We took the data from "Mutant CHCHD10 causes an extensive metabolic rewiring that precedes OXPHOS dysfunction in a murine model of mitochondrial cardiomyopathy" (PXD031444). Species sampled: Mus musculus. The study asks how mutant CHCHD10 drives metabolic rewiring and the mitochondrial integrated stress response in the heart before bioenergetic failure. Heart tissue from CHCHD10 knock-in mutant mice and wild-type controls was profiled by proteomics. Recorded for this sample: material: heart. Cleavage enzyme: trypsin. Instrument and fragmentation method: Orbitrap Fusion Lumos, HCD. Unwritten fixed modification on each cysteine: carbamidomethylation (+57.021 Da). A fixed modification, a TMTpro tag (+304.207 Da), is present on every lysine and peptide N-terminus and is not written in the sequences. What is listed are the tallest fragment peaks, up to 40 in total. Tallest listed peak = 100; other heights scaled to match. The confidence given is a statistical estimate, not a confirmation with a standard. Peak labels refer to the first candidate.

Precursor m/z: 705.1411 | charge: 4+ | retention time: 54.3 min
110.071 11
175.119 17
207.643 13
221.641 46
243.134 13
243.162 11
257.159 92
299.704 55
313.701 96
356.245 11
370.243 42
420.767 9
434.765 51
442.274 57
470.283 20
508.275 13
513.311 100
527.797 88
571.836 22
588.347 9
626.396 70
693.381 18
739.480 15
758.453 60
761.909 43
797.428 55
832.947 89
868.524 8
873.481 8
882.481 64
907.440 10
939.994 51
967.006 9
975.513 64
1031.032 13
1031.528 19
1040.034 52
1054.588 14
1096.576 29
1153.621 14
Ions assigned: imm(H) at 110.071, y(1)+ at 175.119, b(1)++ at 221.641, LE internal at 243.134, b(2)++ at 257.159, b(3)++ at 313.701, b(4)++ at 370.243, b(5)++ at 434.765, b(1)+ at 442.274, b(6)++ at 470.283, y(13)+++ at 508.275, b(2)+ at 513.311, b(7)++ at 527.797, y(10)++ at 571.836, y(5)+ at 588.347, b(3)+ at 626.396, y(12)++ at 693.381, b(4)+ at 739.480, y(7)+ at 758.453, y(13)++ at 761.909, y(14)++ at 797.428, y(15)++ at 832.947, b(5)+ at 868.524, y(8)+ at 873.481, y(16)++ at 882.481, y(17)++ at 939.994, y(18)-NH3++ at 967.006, y(18)++ at 975.513, y(19)-H2O++ at 1031.032, y(19)-NH3++ at 1031.528, y(19)++ at 1040.034, b(7)+ at 1054.588, y(20)++ at 1096.576
Proposed peptide: HALLEADVAAHQDRIDGITIQAR
P(correct): 0.99
PTMs: only the fixed ones | Theoretical neutral mass: 2816.5218 Da | Error: +4.8 ppm | Intensity explained: 92% | Backbone bonds with an ion: 16 of 22 | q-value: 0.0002 | Organism: Mus musculus | Order not fixed by the main ion series: Q12-D13, R14-I15, G17-I18, T19-A22